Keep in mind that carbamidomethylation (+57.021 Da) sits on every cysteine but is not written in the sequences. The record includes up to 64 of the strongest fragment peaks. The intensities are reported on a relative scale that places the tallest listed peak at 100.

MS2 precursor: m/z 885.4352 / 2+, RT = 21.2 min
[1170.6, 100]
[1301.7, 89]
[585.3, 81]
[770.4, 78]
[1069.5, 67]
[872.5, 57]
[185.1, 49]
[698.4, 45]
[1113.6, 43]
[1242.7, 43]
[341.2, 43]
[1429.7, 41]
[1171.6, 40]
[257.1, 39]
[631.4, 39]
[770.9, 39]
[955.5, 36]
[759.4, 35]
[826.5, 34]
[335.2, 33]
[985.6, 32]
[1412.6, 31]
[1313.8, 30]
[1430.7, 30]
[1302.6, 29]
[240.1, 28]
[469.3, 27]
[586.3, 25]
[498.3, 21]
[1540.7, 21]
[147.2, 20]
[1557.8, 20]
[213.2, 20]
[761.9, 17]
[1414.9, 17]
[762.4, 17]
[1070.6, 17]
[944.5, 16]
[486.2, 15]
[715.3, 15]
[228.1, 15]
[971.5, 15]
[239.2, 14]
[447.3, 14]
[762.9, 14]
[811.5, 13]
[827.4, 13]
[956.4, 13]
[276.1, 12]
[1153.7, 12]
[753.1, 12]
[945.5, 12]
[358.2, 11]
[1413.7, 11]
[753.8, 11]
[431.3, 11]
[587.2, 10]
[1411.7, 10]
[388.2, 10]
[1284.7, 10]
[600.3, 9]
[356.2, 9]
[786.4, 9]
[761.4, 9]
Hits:
* LVQQMTNEQISYGMK | 0.99
Calculated monoisotopic mass: 1768.8488 Da
Mass error: +4.0 ppm
Matched intensity: 59%
Backbone bonds with an ion: 12 of 14
Fragment matches: y1 (147.2); a2 (185.1); b2 (213.2); y3 (335.2); b3 (341.2); b4 (469.3); y4 (498.3); y5 (585.3); y5 13C (586.3); b5 (600.3); y6 (698.4); y12^2+ (715.3); y7 (826.5); y7 13C (827.4); b8 (944.5); b8 13C (945.5); y8 (955.5); y8 13C (956.4); y9 (1069.5); y9 13C (1070.6); y10-NH3 (1153.7); y10 (1170.6); y10 13C (1171.6); y11 (1301.7); y11 13C (1302.6); y12-H2O (1411.7); y12-NH3 (1412.6); y12-NH3 13C (1413.7); y12 (1429.7); y12 13C (1430.7); y13-NH3 (1540.7); y13 (1557.8)

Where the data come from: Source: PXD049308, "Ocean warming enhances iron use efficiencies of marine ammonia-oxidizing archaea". Organism: Nitrosopumilus maritimus SCM1. Experimental condition: strain: SCM1; material: whole cells; medium: trace metal clean medium with 1 mM ammonia. Protease for the digest: trypsin. Spectra from Orbitrap Fusion. Expect fragment mass errors of up to 0.5 m/z.